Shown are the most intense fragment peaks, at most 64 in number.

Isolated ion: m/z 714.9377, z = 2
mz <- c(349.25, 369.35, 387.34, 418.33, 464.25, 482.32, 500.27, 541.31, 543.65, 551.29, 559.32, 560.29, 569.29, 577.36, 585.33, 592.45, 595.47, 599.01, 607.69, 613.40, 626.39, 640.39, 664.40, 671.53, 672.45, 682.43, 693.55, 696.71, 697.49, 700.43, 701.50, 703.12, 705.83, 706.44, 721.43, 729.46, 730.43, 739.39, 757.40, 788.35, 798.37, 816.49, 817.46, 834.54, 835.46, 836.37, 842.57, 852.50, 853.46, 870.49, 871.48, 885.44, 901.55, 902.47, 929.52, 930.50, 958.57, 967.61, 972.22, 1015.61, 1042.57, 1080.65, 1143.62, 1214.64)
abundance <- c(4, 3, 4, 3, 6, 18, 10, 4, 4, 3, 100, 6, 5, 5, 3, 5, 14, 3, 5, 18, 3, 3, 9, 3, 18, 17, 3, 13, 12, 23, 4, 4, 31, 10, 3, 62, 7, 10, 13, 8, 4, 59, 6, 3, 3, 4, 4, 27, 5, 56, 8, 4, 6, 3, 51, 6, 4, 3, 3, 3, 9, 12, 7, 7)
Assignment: TLATLISGIPLTTK, probability 99%
Elemental formula: C65H117N15O20
Precursor mass error: +0.6 ppm
Intensity explained: 82%
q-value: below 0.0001
Taxon: Magallana gigas
Residues whose order the peaks leave open: T12-K14
Peak labels: 349.25 y3+, 387.34 b4+, 482.32 b5-H2O+, 500.27 b5+, 541.31 y5-H2O+, 559.32 y5+, 560.29 y5+ isotope, 585.33 a6+, 595.47 b6-H2O+, 613.40 b6+, 664.40 y13++, 672.45 y6+, 682.43 b7-H2O+, 700.43 b7+, 701.50 b7+ isotope, 705.83 p-H2O++, 729.46 y7+, 730.43 y7+ isotope, 739.39 b8-H2O+, 757.40 b8+, 798.37 y8-H2O+, 816.49 y8+, 817.46 y8+ isotope, 852.50 b9-H2O+, 853.46 b9-H2O+ isotope, 870.49 b9+, 871.48 b9+ isotope, 929.52 y9+, 930.50 y9+ isotope, 967.61 b10+, 1042.57 y10+, 1080.65 b11+, 1143.62 y11+, 1214.64 y12+

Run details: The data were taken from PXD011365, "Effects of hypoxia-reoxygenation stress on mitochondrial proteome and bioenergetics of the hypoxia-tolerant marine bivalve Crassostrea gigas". The analysed material came from Magallana gigas. The sample: material: gill mitochondria; extract: phosphoprotein-enriched mitochondrial proteins. Proteolytic enzyme: trypsin. Fragment masses are of low resolution, good to about 0.5 m/z.